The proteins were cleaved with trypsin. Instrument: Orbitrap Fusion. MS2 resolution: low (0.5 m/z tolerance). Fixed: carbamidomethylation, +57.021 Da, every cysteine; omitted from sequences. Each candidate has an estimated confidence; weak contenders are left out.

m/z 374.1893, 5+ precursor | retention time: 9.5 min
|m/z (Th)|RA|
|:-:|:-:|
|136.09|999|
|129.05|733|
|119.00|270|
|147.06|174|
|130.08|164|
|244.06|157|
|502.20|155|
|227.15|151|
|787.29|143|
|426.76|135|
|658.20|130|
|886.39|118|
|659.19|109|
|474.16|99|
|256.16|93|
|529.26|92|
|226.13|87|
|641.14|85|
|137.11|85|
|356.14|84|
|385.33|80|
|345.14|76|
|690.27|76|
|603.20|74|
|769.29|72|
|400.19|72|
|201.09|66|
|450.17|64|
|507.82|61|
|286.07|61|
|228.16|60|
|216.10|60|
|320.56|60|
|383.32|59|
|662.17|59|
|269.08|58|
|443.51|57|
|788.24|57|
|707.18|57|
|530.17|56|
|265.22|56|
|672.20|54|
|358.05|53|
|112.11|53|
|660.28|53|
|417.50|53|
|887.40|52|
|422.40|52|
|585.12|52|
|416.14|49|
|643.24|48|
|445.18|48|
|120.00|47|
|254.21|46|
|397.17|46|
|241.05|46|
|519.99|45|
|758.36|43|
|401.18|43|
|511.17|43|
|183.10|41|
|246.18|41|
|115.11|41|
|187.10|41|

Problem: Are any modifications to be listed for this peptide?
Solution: None.

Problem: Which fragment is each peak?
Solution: {"147.06": "y1+ +K", "244.06": "y2+ +P", "400.19": "y3+ +R", "529.26": "y4+ +E", "658.20": "y5+ +E", "787.29": "y6+ +E", "886.39": "y7+ +V", "507.82": "y8++ +K", "129.05": "y1-H2O+", "226.13": "y2-H2O+", "227.15": "y2-NH3+", "769.29": "y6-H2O+", "136.09": "immonium Y", "788.24": "y6+ isotope", "887.40": "y7+ isotope"}

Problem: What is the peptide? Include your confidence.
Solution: YSREETSKVEEERPK (prob. 99%)

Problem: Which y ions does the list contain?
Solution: y1, y2, y3, y4, y5, y6, y7 and y8.

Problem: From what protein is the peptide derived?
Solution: Eukaryotic initiation factor 4B (eIF4B, Q7PLL3, Drosophila melanogaster), residues 261 to 275.